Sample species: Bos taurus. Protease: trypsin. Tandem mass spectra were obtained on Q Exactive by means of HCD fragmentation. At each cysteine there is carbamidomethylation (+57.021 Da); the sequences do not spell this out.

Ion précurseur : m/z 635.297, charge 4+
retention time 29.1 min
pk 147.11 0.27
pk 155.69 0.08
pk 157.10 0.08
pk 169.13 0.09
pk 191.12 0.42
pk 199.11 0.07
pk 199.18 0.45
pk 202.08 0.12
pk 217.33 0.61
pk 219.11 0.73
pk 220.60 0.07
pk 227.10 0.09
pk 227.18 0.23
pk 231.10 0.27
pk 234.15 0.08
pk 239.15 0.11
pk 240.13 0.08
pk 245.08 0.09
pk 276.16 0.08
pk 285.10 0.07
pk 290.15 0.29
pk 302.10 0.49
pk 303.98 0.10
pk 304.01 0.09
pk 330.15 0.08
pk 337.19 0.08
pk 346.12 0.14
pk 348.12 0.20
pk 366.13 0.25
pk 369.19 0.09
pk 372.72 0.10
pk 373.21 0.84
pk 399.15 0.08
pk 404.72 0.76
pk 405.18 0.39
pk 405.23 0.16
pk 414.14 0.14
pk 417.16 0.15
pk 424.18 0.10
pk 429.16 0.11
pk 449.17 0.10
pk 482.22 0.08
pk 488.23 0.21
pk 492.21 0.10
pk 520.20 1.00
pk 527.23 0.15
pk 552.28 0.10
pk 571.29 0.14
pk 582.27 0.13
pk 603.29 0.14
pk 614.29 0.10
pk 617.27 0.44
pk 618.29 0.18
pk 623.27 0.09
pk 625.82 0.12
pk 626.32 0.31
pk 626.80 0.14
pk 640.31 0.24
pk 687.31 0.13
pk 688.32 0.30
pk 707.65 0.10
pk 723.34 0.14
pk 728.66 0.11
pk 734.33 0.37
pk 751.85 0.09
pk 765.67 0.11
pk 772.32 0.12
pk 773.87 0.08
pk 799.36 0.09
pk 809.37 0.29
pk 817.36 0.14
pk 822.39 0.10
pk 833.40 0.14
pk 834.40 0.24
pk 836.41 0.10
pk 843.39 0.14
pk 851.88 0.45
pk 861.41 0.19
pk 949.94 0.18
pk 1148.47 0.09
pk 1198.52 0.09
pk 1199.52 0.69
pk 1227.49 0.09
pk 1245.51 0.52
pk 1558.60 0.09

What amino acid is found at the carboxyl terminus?
It is lysine (K).

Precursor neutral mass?
2537.159 Da, i.e. (m/z − 1.00728) × 4.

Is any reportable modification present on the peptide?
Yes, the peptide has oxidation on M5.

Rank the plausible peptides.
ILEHM[+15.9949]PVSNQKPDTDEAEDPEK
Estimated confidence: firm

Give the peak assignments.
147.11 y1, 199.18 a2, 227.18 b2, 276.16 y2, 346.12 int. TDE, 369.19 b6(2+), 373.21 y3, 414.14 int. EHM[+15.9949], 417.16 int. TDEA, 429.16 int. PDTD, 488.23 y4, 527.23 int. LEHM[+15.9949], 617.27 y5, 623.27 y11(2+), 640.31 b5, 687.31 y12(2+), 688.32 y6, 799.36 y7-H2O, 817.36 y7, 851.88 y15(2+), 861.41 b15(2+), 949.94 y17(2+), 1148.47 y10, 1227.49 y11-H2O, 1245.51 y11

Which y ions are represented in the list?
y1, y2, y3, y4, y5, y6, y7, y10, y11, y12, y15 and y17.

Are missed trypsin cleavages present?
No, none.

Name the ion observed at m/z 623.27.
The peak at m/z 623.27 is assigned to y11(2+), which represents the last 11 residues (PDTDEAEDPEK), charge 2+.